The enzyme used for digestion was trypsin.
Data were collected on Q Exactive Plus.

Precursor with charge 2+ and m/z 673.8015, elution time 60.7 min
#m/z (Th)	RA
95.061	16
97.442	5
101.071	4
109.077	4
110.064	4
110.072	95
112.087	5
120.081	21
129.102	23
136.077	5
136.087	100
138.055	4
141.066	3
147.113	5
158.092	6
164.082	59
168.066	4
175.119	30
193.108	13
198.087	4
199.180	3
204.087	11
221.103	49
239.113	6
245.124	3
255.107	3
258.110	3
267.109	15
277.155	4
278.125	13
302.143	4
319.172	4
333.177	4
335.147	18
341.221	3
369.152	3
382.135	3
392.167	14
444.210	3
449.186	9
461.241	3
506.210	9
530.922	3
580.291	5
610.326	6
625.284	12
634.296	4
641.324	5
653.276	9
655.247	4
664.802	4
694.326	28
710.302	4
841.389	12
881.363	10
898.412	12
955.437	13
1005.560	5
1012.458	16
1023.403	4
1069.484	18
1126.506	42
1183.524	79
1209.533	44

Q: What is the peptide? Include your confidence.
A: [Delta:H(2)C(2)]-HGGGGGGFGGGGFGSR - good, 85%

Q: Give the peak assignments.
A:
110.072	immonium H
112.087	immonium R-NH3
120.081	immonium F
136.087	a1
158.092	y1-NH3
164.082	b1
175.119	y1
193.108	a2
221.103	b2
245.124	y2-NH3
278.125	b3
302.143	y3-NH3
319.172	y3
335.147	b4
392.167	b5
449.186	b6
506.210	b7
625.284	a8
653.276	b8
664.802	parent-H2O²⁺
694.326	y8
710.302	b9
841.389	y9
881.363	b12
898.412	y10
955.437	y11
1012.458	y12
1069.484	y13
1126.506	y14
1183.524	y15

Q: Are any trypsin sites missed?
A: It has none.

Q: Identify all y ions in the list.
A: y1, y3, y8, y9, y10, y11, y12, y13, y14 and y15.